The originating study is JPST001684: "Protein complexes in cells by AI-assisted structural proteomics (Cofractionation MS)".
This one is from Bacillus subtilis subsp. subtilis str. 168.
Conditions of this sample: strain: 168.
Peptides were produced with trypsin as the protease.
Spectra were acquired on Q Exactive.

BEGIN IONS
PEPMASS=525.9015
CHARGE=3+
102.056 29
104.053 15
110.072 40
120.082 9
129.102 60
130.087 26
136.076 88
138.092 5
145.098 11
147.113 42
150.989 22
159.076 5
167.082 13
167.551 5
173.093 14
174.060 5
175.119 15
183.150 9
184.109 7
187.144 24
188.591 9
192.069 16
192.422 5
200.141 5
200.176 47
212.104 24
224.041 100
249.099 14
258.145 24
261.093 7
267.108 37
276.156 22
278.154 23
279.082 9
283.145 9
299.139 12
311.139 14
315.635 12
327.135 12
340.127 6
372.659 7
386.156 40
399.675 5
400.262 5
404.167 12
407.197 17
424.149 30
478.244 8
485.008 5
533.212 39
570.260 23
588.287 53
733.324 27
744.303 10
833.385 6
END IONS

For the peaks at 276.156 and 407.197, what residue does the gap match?
The interval measures 131.041 and matches methionine (M), residue mass 131.040.

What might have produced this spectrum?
{"HEHEPNVYYMEK": "99%"}

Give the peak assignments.
Imm-Y	136.076
y1-H2O	129.102
y1	147.113
Imm-H	110.072
b3-H2O	386.156
b4	533.212
b2	267.108
Imm-E	102.056
y5	733.324
y1-NH3	130.087
internal-PN	212.104
y2-H2O	258.145
y4	570.260
y2	276.156
y3	407.197
Imm-M	104.053
b2-H2O	249.099
b5^2	315.635
internal-YY	327.135
b3	404.167
internal-YY-CO	299.139
b6	744.303
internal-ME	261.093
internal-PN-CO	184.109
b6^2	372.659